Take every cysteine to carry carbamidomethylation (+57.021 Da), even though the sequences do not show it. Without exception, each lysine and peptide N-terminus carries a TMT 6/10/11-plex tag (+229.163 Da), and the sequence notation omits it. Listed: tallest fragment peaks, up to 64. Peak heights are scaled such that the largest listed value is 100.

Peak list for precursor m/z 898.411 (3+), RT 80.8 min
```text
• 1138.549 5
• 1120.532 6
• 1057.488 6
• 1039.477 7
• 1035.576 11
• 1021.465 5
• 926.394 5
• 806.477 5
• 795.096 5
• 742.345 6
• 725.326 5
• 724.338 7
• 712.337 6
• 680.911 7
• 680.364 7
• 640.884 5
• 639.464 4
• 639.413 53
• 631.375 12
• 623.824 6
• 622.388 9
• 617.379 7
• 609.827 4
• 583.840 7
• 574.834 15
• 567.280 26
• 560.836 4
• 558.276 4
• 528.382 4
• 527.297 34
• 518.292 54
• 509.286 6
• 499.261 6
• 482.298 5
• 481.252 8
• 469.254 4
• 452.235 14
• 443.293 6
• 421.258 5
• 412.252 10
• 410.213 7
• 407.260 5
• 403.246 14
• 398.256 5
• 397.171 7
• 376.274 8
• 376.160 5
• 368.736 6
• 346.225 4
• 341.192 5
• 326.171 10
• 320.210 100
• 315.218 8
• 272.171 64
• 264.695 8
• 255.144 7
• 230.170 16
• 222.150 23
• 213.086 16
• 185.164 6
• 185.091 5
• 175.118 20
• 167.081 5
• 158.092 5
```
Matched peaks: 175.118 (y1), 272.171 (y2), 443.293 (b2), 222.150 (b2 2+), 567.280 (b8 2+), 623.824 (b9 2+), 680.364 (b10 2+), 158.092 (y1-NH3), 255.144 (y2-NH3), 341.192 (y3-H3PO4), 499.261 (y5-H3PO4), 742.345 (y7-H3PO4), 639.413 (b4-H3PO4), 320.210 (b4-H3PO4 2+), 368.736 (b5-H3PO4 2+), 412.252 (b6-H3PO4 2+), 452.235 (b6-H2O 2+), 1035.576 (b8-H3PO4), 518.292 (b8-H3PO4 2+), 558.276 (b8-H2O 2+), 574.834 (b9-H3PO4 2+), 631.375 (b10-H3PO4 2+), 680.911 (b11-H3PO4 2+), 528.382 (a3), 167.081 (internal PS-H2O), 185.091 (internal PS), 213.086 (internal PD), 326.171 (internal PDI), 397.171 (internal PSPD), 230.170 (intact tag)
Top candidate: GRLT[Phospho]PSPDIIVLS[Phospho]DNEASS[Phospho]PR
Estimated confidence: 0.80
Precursor neutral mass: 2692.211 Da

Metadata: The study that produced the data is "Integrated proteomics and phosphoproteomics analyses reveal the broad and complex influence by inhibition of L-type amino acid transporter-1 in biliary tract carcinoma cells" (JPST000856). Sample: Homo sapiens. Experimental condition: strain: HuCCT1; material: biliary tract cancer cells; extract: IMAC phosphopeptide enrichment. Proteins were proteolysed with trypsin. Acquisition was done on Q Exactive.